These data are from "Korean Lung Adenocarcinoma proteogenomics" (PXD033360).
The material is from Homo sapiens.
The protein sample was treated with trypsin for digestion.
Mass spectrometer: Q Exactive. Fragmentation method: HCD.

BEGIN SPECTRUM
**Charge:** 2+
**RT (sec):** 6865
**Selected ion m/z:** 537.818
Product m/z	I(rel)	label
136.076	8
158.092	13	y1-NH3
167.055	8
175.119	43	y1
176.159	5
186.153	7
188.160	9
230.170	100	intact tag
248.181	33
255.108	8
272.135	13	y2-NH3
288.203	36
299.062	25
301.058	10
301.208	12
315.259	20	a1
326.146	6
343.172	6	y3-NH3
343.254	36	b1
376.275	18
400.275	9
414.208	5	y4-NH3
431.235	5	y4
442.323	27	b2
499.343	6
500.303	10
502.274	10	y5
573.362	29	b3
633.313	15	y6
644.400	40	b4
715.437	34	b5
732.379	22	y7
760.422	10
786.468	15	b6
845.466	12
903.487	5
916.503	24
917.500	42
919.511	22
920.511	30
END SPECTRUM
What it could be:
- (tmt)-LVMAAANR: near certain, 99%
Mods: a TMT 6/10/11-plex tag on the N-terminus
Theoretical neutral mass: 1073.6218 Da
Share of listed intensity explained: 55%
Cleavages seen: 7 of 7
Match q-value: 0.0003
Organism: Homo sapiens
Residues the ladder does not order: none